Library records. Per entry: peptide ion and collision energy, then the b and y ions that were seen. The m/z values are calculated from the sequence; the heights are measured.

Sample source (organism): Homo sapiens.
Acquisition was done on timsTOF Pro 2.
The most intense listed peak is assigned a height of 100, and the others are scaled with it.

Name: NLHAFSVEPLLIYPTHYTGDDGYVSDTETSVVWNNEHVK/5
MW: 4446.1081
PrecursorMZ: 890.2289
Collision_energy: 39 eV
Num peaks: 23
246.181 52 y2
365.193 70 b3
436.230 53 b4
449.725 98 b8++
498.251 97 b9++
512.283 13 y4
513.262 11 y8++
554.793 53 b10++
583.299 30 b5
611.335 85 b11++
626.326 26 y5
656.836 67 y11++
670.331 38 b6
740.369 100 y6
769.399 46 b7
829.394 68 y14++
872.910 38 y15++
898.442 39 b8
922.445 61 y16++
926.448 90 y7
1003.976 26 y17++
1025.516 44 y8
1108.579 26 b10

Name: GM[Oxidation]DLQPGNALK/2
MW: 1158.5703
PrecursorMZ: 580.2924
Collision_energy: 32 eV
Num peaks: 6
320.091 41 b3
433.175 27 b4
502.298 25 y5
599.351 100 y6
727.410 24 y7
955.521 80 y9

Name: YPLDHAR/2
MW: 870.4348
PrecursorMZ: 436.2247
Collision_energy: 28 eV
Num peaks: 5
246.156 51 y2
383.215 66 y3
498.242 98 y4
611.326 100 y5
708.379 44 y6

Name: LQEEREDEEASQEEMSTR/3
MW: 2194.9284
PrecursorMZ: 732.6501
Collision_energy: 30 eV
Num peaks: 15
276.167 69 y2
363.199 42 y3
440.695 31 y7++
450.707 78 b7++
484.211 100 y8++
579.749 97 b9++
615.268 32 b10++
623.282 47 y5
658.784 68 b11++
752.324 14 y6
851.856 47 b14++
880.383 29 y7
967.415 99 y8
1029.448 63 b8
1038.452 15 y9

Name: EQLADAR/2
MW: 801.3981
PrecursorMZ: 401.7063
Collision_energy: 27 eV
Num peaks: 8
246.156 40 y2
258.108 18 b2
361.183 45 y3
371.193 10 b3
432.220 100 y4
545.304 78 y5
557.257 9 b5
673.363 17 y6

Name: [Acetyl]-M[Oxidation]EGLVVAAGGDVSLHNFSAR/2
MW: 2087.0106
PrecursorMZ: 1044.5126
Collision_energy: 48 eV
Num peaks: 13
319.096 30 b2
333.188 71 y3
376.117 84 b3
489.201 97 b4
588.270 87 b5
594.299 100 y5
687.338 16 b6
731.358 46 y6
758.375 41 b7
829.412 55 b8
931.474 16 y8
1259.613 57 y12
1500.755 57 y15

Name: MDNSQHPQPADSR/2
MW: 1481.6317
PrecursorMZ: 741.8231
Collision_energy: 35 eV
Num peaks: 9
262.151 51 y2
377.178 26 y3
448.150 25 b4
545.268 47 y5
576.208 12 b5
713.267 23 b6
770.379 100 y7
907.438 26 y8
938.378 56 b8

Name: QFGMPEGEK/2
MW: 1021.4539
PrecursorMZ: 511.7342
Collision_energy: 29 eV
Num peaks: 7
333.177 40 y3
462.219 17 y4
559.272 100 y5
690.313 49 y6
747.313 77 b7
747.334 51 y7
894.403 82 y8